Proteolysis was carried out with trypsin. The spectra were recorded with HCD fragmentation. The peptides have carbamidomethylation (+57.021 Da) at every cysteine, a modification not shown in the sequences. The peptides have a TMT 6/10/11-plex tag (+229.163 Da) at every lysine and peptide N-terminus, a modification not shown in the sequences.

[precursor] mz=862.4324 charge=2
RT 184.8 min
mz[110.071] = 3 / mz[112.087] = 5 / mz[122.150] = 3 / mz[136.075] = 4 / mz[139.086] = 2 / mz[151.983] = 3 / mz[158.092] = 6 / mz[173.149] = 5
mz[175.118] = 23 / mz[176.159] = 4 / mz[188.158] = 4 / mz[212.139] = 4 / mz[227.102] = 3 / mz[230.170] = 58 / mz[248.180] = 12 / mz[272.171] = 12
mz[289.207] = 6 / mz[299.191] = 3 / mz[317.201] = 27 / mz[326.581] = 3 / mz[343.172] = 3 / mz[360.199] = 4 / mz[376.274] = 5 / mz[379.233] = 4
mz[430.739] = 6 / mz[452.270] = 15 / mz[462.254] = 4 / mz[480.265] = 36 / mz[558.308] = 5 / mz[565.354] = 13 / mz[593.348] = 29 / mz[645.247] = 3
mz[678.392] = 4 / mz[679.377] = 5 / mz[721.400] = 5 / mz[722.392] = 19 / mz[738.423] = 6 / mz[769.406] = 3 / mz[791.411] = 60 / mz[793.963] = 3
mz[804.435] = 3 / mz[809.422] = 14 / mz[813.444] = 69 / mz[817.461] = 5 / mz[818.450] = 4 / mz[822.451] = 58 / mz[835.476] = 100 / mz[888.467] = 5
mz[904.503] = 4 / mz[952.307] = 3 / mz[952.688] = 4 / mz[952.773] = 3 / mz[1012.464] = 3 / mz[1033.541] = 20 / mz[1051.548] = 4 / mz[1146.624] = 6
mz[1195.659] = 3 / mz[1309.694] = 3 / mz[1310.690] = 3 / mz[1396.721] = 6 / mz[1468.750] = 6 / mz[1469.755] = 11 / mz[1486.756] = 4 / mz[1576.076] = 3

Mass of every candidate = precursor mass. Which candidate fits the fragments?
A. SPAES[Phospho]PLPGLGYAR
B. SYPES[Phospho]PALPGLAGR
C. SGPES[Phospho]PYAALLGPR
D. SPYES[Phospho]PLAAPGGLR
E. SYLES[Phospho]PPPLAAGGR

E, SYLES[Phospho]PPPLAAGGR.

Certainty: 0.99
Peak annotations: y1 175.118 | y4 360.199 | y8 738.423 | y9 835.476 | b1 317.201 | b2 480.265 | b3 593.348 | b4 722.392 | y1-NH3 158.092 | y4-NH3 343.172 | y8-NH3 721.400 | y9-NH3 818.450 | y10-H3PO4 904.503 | y11-H3PO4 1033.541 | y12-H3PO4 1146.624 | y13-H3PO4 1309.694 | b2-H2O 462.254 | b5-H3PO4 791.411 | b6-H3PO4 888.467 | b9-H3PO4 1195.659 | a1 289.207 | a2 452.270 | a3 565.354 | parent-H3PO4^2 813.444 | internal PPLA 379.233 | imm(R-NH3) 112.087 | imm(Y) 136.075 | intact tag 230.170 | y13-H3PO4 13C 1310.690